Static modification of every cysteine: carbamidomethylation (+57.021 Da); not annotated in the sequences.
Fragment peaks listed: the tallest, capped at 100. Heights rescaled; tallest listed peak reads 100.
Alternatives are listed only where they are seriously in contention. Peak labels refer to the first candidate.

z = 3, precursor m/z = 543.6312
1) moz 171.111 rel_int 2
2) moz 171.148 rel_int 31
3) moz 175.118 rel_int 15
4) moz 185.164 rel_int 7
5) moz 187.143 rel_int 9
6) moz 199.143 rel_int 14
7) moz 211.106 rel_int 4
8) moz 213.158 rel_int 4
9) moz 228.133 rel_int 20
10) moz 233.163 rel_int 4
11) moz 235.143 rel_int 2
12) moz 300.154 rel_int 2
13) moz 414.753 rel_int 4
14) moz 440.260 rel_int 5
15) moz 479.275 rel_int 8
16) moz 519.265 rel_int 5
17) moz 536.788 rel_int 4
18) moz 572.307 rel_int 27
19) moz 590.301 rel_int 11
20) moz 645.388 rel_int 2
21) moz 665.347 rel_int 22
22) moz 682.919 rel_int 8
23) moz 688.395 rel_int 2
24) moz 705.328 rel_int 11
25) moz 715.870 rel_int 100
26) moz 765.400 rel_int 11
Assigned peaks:
| m/z | ion |
|---|---|
| 175.118 | y1 |
| 414.753 | y7 2+ |
| 479.275 | y8 2+ |
| 536.788 | y9 2+ |
| 572.307 | y10 2+ |
| 665.347 | y11 2+ |
| 715.870 | y12 2+ |
| 765.400 | y13 2+ |
| 199.143 | b2 |
| 171.148 | a2 |
| 171.111 | internal-LG |
| 300.154 | internal-ELG |
Plausible peptides:
#1 VVTWADEVRELGVR: 99%
Modified residues: none
Chemical formula: C72H117N21O22
Calculated monoisotopic mass: 1627.8682 Da
Matched intensity: 72%
Cleavages seen: 8 of 13
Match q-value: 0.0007
Precursor neutral mass: 1627.872 Da

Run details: Experimental condition: organism: Homo sapiens; material: dental calculus (ancient). Protein digestion was performed with trypsin. Instrument: Q Exactive HF.